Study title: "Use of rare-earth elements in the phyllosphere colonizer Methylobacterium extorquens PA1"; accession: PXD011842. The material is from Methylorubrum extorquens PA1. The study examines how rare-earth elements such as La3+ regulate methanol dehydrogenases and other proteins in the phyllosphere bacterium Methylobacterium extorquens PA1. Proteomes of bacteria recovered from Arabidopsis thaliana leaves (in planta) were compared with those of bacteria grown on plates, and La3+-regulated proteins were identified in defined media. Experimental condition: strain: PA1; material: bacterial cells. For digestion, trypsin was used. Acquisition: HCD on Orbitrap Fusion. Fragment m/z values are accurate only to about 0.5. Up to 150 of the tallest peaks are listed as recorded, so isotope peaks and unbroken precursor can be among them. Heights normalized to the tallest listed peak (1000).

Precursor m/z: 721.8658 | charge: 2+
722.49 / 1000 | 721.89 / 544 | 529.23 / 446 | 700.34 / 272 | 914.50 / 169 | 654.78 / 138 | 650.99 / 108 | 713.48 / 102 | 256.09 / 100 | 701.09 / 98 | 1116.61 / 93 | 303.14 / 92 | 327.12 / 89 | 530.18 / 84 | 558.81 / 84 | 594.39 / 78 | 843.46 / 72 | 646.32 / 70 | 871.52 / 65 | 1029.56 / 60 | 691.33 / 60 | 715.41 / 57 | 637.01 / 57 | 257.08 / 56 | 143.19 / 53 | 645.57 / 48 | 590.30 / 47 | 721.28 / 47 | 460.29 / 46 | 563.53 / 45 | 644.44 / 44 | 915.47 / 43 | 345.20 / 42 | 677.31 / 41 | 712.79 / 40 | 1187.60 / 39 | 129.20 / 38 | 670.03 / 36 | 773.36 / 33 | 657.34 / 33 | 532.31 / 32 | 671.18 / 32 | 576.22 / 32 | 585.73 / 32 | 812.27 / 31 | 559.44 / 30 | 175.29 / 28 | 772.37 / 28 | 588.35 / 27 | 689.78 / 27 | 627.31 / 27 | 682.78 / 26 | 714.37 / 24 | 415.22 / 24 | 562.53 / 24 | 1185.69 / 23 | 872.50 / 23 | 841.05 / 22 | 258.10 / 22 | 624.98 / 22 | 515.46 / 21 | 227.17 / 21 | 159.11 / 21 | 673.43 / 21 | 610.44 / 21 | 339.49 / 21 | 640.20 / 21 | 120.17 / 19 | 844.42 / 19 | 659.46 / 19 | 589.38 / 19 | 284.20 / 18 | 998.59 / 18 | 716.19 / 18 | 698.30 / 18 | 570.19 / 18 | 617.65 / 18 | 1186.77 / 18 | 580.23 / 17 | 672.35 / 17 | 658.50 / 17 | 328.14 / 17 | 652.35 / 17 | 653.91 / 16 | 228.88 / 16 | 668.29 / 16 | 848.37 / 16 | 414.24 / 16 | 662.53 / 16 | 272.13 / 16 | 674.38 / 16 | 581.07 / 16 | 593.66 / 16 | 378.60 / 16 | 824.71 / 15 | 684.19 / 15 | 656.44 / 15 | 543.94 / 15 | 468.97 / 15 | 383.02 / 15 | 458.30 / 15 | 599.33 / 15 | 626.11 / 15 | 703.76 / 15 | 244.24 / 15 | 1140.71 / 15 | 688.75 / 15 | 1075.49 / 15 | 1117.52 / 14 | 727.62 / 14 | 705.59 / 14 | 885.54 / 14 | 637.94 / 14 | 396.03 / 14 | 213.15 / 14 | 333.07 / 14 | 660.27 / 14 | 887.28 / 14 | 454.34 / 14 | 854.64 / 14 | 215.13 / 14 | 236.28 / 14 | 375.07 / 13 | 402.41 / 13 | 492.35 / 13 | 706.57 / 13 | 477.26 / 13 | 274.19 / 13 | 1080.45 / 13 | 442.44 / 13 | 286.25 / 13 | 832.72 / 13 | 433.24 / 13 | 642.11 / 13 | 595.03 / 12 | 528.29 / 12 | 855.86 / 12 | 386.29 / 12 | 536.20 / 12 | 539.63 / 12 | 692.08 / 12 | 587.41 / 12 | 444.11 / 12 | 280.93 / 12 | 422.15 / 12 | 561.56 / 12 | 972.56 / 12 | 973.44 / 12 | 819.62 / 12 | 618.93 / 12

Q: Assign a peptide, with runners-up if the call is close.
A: [+43.0058]-VLASGEKADPEAGR
Match probability: 0.90
Also possible: none found

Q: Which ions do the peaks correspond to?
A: {"175.29": "y1", "303.14": "y3", "529.23": "y5", "644.44": "y6", "715.41": "y7", "843.46": "y8", "972.56": "y9", "1029.56": "y10", "1116.61": "y11", "558.81": "y11 2+", "1187.60": "y12", "594.39": "y12 2+", "650.99": "y13 2+", "143.19": "b1", "256.09": "b2", "327.12": "b3", "914.50": "b9", "1140.71": "b11", "386.29": "a4", "712.79": "p-H2O 2+", "530.18": "y5 iso1", "844.42": "y8 iso1", "915.47": "b9 iso1", "1117.52": "y11 iso1"}

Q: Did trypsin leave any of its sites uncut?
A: 1, on the C-terminal side of K7.